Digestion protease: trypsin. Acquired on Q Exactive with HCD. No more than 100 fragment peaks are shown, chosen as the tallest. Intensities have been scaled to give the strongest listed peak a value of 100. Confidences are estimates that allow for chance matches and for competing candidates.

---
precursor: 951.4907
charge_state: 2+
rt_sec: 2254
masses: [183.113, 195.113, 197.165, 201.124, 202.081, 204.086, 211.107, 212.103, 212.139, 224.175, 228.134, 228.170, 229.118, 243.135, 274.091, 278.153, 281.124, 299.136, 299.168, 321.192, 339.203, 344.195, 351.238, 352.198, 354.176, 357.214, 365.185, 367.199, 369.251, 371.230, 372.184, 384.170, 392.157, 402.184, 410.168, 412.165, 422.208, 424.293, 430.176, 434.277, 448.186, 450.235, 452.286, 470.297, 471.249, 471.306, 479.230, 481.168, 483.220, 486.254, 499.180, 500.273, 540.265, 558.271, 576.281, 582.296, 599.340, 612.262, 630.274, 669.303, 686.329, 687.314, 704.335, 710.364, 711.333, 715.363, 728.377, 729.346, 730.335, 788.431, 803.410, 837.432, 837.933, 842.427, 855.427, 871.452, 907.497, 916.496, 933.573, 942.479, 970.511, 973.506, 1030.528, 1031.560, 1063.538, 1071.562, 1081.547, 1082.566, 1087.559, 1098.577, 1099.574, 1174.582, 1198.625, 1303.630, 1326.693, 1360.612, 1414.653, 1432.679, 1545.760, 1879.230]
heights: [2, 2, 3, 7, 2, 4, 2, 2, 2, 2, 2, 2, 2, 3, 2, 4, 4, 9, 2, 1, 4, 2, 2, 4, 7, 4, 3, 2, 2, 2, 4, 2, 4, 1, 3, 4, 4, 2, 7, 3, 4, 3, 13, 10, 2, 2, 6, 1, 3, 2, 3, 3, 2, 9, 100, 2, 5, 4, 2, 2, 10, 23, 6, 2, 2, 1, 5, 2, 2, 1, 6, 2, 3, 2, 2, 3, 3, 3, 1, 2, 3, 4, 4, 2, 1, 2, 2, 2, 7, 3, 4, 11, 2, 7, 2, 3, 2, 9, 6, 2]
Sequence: EVKLEESGGGLVQPGGSMK
Estimated probability: 75%
Other contenders: EVKIEESGGGLVQPGGSMK, probability 25%
Precursor neutral mass: 1900.967 Da
Fragment annotation (best match):
  278.153 y_2
  365.185 y_3
  422.208 y_4
  479.230 y_5
  576.281 y_6
  704.335 y_7
  803.410 y_8
  916.496 y_9
  973.506 y_10
  1030.528 y_11
  1087.559 y_12
  1174.582 y_13
  1303.630 y_14
  1432.679 y_15
  1545.760 y_16
  837.432 y_17++
  229.118 b_2
  357.214 b_3
  470.297 b_4
  599.340 b_5
  728.377 b_6
  1099.574 b_11
  1198.625 b_12
  1326.693 b_13
  558.271 y_6-H2O
  686.329 y_7-H2O
  687.314 y_7-NH3
  450.235 y_9-NH3++
  1414.653 y_15-H2O
  211.107 b_2-H2O
  339.203 b_3-H2O
  452.286 b_4-H2O
  710.364 b_6-H2O
  1081.547 b_11-H2O
  201.124 a_2
  1071.562 a_11
  942.479 precursor-H2O++
  202.081 internal SGG
  212.103 internal PGG
  228.134 internal VQ
  228.170 internal VK
  243.135 internal LE
  299.136 internal PGGS
  371.230 internal KLE
  430.176 internal PGGSM
  500.273 internal KLEE
  837.933 y_17++ M+1